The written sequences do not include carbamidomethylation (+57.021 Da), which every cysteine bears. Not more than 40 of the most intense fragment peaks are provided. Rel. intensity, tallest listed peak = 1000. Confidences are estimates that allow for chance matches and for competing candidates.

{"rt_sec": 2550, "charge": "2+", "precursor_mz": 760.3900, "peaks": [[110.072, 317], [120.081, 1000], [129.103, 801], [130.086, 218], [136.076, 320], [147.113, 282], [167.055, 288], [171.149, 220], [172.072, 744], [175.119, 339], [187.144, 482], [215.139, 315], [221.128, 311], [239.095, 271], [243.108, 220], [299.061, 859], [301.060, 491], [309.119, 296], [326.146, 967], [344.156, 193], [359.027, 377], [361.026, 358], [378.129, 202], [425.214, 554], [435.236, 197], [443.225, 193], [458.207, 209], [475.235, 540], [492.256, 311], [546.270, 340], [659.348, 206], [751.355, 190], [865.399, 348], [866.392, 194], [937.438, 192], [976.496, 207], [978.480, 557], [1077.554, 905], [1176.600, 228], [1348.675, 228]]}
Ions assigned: y1 +R = 175.12, y3 +PY = 435.24, y4 +G = 492.26, y6 +CV = 751.36, y7 +N = 865.40, y8 +L = 978.48, y9 +V = 1077.55, b1 +(+43.01)-Q = 172.07, b2 +A = 243.11, b3 +T = 344.16, b4 +V = 443.23, y4-NH3 = 475.24, b3-H2O = 326.15, b4-H2O = 425.21, imm(Y) = 136.08
Sequences that fit:
1) (+43.01)-QATVVLNCVGPYR (prob. 0.99)
Mass error: +2.7 ppm
From protein: Saccharopine dehydrogenase-like oxidoreductase (SCCPDH, Q8NBX0)
Protein positions: 91-103

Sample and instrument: Derived from Homo sapiens. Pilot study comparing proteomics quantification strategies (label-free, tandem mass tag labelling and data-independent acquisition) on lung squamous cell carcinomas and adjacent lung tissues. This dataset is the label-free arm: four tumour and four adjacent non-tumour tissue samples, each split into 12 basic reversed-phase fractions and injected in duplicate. Recorded for this sample: material: lung tissue; clinical group: lung squamous cell carcinoma tumor; method: label-free LC-MS/MS, Q Exactive, basic reversed-phase fractionation; fraction: bRPLC fraction 10. The protease here was trypsin. The fragmentation method was HCD.